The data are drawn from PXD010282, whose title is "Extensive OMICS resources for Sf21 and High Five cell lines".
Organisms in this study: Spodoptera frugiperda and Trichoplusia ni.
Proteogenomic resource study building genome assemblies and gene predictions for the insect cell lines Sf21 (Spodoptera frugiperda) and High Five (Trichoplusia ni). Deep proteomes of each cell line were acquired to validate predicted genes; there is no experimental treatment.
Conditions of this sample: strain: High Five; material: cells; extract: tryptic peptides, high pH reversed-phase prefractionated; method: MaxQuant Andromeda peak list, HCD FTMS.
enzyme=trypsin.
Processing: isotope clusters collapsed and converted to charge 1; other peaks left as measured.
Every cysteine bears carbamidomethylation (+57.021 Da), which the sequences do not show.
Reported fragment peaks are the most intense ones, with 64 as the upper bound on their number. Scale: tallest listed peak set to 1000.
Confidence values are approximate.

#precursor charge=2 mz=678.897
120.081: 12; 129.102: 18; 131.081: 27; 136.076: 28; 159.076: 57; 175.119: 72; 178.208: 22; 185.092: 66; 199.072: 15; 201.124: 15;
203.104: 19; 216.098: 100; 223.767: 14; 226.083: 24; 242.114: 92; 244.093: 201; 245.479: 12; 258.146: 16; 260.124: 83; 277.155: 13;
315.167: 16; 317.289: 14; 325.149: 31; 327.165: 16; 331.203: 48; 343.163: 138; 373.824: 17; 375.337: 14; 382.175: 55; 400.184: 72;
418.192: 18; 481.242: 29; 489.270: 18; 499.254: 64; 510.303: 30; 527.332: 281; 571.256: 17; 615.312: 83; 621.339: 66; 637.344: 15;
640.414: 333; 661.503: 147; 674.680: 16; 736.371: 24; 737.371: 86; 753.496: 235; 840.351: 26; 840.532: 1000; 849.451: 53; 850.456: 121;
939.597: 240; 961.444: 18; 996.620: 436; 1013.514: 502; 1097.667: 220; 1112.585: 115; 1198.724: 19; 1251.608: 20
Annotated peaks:
131.081  a2
159.076  b2
175.119  y1
185.092  TT-H2O internal
201.124  SI internal
203.104  TT internal
242.114  b3-H2O
258.146  TGV internal
260.124  b3
343.163  b4-H2O
400.184  b5-H2O
418.192  b5
499.254  b6-H2O
510.303  y5-NH3
527.332  y5
640.414  y6
753.496  y7
840.532  y8
939.597  y9
996.620  y10
1097.667  y11
1198.724  y12
Peptide call: SATTGVSILPVGVR
Posterior probability: 0.99
Explained intensity: 64%
Neutral mass: 1355.779 Da
Specificity: one end was not made by the enzyme
Order not fixed by the main ion series: S1-A2, P10-V13